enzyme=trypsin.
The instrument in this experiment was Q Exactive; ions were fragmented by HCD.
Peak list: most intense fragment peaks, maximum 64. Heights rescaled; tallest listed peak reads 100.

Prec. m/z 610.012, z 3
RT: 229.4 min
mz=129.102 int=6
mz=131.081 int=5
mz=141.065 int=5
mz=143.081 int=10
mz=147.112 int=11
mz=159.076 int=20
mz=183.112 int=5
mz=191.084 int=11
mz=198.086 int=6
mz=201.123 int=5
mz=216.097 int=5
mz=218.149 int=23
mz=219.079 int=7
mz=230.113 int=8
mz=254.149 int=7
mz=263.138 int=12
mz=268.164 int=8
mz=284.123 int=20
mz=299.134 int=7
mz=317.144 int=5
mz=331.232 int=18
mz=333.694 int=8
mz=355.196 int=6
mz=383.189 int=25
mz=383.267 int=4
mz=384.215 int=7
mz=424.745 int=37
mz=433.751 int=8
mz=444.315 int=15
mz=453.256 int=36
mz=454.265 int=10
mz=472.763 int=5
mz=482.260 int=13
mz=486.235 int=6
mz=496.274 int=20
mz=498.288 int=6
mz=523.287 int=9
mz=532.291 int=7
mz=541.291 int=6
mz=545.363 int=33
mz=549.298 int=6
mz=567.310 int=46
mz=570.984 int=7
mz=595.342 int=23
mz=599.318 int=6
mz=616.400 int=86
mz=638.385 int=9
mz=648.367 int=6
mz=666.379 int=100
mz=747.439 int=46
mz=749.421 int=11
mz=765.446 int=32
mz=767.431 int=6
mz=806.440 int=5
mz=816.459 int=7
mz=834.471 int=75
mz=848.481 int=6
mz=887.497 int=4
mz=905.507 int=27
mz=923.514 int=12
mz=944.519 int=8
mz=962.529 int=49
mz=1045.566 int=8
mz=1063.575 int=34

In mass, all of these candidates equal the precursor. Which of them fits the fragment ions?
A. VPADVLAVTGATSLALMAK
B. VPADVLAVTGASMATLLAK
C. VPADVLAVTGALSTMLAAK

B

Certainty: 0.99
Peaks accounted for: 666.379 b7; 616.400 y6; 834.471 y8; 962.529 y10; 747.439 y7; 567.310 int. PADVLA; 453.256 y9^2+; 1063.575 y11; 545.363 y5; 765.446 b8; 905.507 y9; 383.189 b4; 218.149 y2; 595.342 b6; 496.274 int. PADVL; 284.123 int. PAD; 159.076 int. TG; 331.232 y3; 444.315 y4; 482.260 b5; 923.514 b10; 147.112 y1; 191.084 int. SM-28; 454.265 a5; 638.385 a7; 523.287 y11-18^2+; 268.164 b3; 230.113 int. TGA; 944.519 y10-18; 1045.566 y11-18; 532.291 y11^2+; 816.459 y17^2+; 219.079 int. SM; 355.196 a4; 648.367 b7-18; 129.102 y1-18; 848.481 b9-18; 198.086 int. GAS-18; 317.144 int. TGAS; 472.763 y10-18^2+; 201.123 y2-17; 131.081 int. TG-28; 216.097 int. GAS; 141.065 int. TG-18; 887.497 y9-18